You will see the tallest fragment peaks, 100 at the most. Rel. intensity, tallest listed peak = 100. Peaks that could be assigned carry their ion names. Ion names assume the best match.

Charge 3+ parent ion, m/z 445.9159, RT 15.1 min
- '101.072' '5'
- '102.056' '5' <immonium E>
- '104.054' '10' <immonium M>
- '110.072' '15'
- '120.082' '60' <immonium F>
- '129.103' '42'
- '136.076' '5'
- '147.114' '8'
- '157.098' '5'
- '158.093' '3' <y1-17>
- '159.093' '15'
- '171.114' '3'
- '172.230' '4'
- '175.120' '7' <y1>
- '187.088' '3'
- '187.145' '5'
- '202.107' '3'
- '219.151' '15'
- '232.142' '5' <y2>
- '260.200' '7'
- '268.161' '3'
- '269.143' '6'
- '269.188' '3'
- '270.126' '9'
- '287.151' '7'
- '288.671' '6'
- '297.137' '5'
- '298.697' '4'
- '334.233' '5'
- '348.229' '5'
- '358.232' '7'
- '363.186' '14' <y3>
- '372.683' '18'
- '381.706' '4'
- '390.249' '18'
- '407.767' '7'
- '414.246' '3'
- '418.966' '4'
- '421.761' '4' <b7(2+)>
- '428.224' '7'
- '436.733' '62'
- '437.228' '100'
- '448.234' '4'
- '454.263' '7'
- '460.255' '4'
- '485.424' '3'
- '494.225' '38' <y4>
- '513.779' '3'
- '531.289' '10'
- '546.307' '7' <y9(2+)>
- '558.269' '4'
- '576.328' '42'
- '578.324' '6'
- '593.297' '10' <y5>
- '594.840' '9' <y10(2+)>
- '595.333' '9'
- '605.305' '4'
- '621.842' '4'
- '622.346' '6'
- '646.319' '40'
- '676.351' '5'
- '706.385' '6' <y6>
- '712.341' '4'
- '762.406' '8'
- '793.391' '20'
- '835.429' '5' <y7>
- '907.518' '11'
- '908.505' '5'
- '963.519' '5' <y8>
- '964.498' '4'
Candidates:
* FPKKEIVMMGR (0.99)
Modified residues: none | Molecular formula: C60H102N16O14S2 | Precursor error: +4.2 ppm | Share of listed intensity explained: 23% | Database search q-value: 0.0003 | Protein match: Small ribosomal subunit protein uS2 (rpsB, A0A4P6HGZ6) | Measured neutral mass: 1334.726 Da
Apparently also in the isolation window: VFDADVAR (2+, m/z 446.73): 460.255 (y4), 531.289 (y5), 646.319 (y6), 793.391 (y7)

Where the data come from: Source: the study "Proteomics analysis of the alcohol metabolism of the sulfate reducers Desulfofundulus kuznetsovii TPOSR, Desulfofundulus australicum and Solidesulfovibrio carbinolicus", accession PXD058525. Label-free proteomics of sulfate-reducing bacteria grown on different alcohols as electron donors, with lactate as a non-alcohol control, to identify the alcohol dehydrogenases and aldehyde oxidoreductases used. Desulfofundulus kuznetsovii TPOSR was grown on methanol, ethanol, propanediols, butanol, pentanol and heptanol, with and without cobalt and vitamin B12. Desulfofundulus australicum and Solidesulfovibrio carbinolicus were grown on methanol, ethanol and lactate, in biological triplicates. Recorded for this sample: material: cells; genotype: wild type; treatment: electron donor: ethanol; dose: 20 mM; medium: sulfate basal medium with cobalt and vitamin B12; time: mid-exponential phase. Protein digestion was performed with trypsin. These are HCD spectra acquired on Orbitrap Exploris 480.